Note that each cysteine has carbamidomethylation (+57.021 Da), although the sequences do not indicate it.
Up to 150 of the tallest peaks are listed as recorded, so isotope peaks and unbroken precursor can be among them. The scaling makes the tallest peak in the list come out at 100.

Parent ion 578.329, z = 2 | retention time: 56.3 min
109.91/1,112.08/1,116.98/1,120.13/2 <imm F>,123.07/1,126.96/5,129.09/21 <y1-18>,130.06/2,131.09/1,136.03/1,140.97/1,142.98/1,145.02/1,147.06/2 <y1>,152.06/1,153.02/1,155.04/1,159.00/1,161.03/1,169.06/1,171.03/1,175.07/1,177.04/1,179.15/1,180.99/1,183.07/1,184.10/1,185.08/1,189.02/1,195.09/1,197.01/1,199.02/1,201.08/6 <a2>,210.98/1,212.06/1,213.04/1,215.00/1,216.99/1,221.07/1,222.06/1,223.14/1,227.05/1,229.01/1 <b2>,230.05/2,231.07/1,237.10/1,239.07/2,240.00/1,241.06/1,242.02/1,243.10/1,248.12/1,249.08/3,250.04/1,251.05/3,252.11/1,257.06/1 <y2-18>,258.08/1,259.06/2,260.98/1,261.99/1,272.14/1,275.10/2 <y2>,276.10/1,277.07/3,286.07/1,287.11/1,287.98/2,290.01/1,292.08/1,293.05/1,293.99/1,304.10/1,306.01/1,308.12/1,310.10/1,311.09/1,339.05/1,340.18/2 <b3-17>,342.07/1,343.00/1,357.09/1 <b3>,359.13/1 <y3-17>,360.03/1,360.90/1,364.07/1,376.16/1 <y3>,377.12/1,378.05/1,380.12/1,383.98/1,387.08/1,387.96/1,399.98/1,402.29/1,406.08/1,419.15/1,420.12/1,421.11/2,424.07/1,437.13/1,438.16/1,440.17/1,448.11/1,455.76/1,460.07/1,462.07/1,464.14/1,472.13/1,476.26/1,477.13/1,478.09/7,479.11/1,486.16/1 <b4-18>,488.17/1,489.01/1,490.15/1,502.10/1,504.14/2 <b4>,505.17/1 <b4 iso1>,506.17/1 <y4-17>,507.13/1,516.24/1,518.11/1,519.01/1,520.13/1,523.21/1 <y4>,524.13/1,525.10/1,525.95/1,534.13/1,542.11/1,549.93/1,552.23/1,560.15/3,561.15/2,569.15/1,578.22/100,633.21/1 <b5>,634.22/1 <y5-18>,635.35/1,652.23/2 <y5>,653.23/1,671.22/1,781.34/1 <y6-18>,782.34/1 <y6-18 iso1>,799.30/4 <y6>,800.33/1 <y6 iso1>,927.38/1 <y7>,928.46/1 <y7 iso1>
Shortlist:
1) DLKFEFTKK [firm, 99%]
Modifications: none | Formula: C55H86N12O15 | Intensity explained: 21% | Bond coverage: 7 of 8 | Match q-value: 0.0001 | Source protein: Flagellin A (flaA, P0C6C3) | Position in protein: 194-202 | Stretches of unproven order: D1-L2

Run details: Species listed for the study: Vibrio cholerae O1 biovar El Tor str. N16961 and Vibrio phage ICP1_2006_E. Protease used: trypsin. Instrument = Orbitrap Fusion Lumos; fragmentation = HCD. Fragment masses are of low resolution, good to about 0.5 m/z.